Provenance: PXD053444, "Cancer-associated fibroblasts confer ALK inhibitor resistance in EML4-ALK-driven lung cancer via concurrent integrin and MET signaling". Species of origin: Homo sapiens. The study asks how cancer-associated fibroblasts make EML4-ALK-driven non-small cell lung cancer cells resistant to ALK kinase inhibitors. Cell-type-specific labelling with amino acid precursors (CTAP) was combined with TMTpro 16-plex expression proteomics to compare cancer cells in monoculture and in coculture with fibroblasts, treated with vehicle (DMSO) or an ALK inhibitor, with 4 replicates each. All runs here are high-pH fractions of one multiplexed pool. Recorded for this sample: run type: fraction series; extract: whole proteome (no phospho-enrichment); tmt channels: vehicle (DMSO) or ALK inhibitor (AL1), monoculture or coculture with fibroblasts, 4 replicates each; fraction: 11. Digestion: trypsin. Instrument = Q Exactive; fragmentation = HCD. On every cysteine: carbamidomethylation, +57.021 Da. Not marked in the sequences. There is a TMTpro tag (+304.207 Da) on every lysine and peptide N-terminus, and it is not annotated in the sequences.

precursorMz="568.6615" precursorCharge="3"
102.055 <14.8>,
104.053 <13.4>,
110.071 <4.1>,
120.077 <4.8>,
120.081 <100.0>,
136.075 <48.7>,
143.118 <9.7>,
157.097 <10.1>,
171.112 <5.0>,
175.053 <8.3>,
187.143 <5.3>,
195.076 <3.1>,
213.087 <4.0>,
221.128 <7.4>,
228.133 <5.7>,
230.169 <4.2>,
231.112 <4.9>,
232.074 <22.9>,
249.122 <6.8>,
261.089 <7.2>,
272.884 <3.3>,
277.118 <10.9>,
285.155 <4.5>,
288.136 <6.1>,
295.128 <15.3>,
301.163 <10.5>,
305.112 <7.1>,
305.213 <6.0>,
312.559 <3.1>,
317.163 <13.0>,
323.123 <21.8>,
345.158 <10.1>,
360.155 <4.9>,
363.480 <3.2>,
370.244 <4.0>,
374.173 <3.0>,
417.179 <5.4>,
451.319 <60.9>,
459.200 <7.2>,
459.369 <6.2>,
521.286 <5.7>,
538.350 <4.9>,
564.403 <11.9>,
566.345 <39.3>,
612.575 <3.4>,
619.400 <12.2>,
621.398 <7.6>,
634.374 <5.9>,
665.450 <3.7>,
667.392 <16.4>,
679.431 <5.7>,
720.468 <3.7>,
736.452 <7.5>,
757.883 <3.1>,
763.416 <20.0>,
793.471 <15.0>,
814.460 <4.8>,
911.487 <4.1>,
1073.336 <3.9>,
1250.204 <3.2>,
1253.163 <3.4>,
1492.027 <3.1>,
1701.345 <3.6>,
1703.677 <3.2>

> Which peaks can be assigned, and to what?
y1 = 451.319, y2 = 564.403, y3 = 665.450, b2 = 521.286, b3 = 634.374, b4 = 763.416, E immonium = 102.055, F immonium = 120.081, cleaved tag = 305.213

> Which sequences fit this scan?
- SELEFETLK, 98%

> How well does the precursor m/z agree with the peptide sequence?
Error in ppm: -0.7 (calculated m/z 568.6619).

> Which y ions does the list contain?
y1, y2 and y3.